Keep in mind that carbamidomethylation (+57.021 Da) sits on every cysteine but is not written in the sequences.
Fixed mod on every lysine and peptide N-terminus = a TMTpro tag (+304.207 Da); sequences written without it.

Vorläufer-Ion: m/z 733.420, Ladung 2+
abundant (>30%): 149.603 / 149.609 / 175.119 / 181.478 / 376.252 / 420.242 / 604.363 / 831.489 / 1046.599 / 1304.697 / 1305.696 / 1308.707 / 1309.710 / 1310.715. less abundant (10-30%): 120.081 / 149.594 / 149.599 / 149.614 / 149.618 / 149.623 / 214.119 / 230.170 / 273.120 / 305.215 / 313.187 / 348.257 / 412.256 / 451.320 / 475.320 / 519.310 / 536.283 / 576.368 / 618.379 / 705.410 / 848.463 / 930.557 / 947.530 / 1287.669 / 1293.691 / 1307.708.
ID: DVVNVVFVDR
Probability correct: 0.99
Modified residues: only the fixed ones | Chemical formula: C60[13C]7H109N15[15N]2O19 | Intensity explained: 36% | Backbone bonds with an ion: 6 of 9 | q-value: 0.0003 | Precursor neutral mass: 1464.825 Da | Order not fixed by the main ion series: N4-V5, F7-D9
Fragment annotation: 175.12 is y1; 536.28 is y4; 848.46 is y7; 947.53 is y8; 1046.60 is y9; 420.24 is b1; 519.31 is b2; 618.38 is b3; 831.49 is b5; 930.56 is b6; 273.12 is y2-NH3; 313.19 is int(VVN); 412.26 is int(VVNV); 120.08 is F immonium; 305.22 is tag ion

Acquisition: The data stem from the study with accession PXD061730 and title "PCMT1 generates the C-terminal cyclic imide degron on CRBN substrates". Species in the dataset: Homo sapiens and Mus musculus. Sample details: run type: fraction series; material: hippocampus; tmt channels: wild type and Crbn knockout mice (4 each); fraction: 7. Proteolytic enzyme: trypsin. Instrument: Orbitrap Eclipse (fragmentation by HCD).